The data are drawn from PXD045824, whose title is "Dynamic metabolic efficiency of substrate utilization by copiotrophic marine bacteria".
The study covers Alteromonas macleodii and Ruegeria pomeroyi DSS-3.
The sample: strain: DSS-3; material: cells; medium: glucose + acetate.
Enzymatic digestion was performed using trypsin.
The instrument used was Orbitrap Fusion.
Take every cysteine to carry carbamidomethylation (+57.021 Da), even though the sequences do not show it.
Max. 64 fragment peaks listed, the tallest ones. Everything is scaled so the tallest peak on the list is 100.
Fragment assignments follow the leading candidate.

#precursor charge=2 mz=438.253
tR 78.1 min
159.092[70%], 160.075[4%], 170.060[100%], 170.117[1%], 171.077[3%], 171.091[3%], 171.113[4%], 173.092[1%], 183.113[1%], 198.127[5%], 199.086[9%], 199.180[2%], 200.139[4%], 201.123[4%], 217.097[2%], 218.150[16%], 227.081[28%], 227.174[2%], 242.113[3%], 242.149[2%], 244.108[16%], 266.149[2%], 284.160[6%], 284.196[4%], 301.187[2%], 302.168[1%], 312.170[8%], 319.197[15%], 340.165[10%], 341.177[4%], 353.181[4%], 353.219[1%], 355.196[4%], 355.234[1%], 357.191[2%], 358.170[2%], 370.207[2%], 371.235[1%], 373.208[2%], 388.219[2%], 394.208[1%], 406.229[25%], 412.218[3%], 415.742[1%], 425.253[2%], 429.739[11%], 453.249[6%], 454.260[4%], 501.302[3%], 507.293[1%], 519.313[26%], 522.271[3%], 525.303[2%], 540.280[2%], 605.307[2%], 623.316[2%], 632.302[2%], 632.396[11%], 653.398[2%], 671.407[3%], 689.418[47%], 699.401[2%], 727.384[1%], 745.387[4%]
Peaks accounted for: 218.150 is y2; 319.197 is y3; 406.229 is y4; 519.313 is y5; 632.396 is y6; 689.418 is y7; 244.108 is b2; 357.191 is b3; 200.139 is y2-H2O; 201.123 is y2-NH3; 301.187 is y3-H2O; 302.168 is y3-NH3; 388.219 is y4-H2O; 501.302 is y5-H2O; 671.407 is y7-H2O; 429.739 is p-NH3(2+); 171.113 is int GI; 173.092 is int TA; 199.180 is int IL-CO; 227.174 is int IL; 284.196 is int GIL; 373.208 is int LSTA; 159.092 is imm W
Best hit: WGILSTAK, probability 99%
Modifications: none
Intensity explained: 53%
Bonds covered: 6 of 7
Source protein: Oxidoreductase, Gfo/Idh/MocA family (SPO0865, Q5LV37)
Protein positions: 10-17
Neutral mass: 874.491 Da
Residues whose order the peaks leave open: A7-K8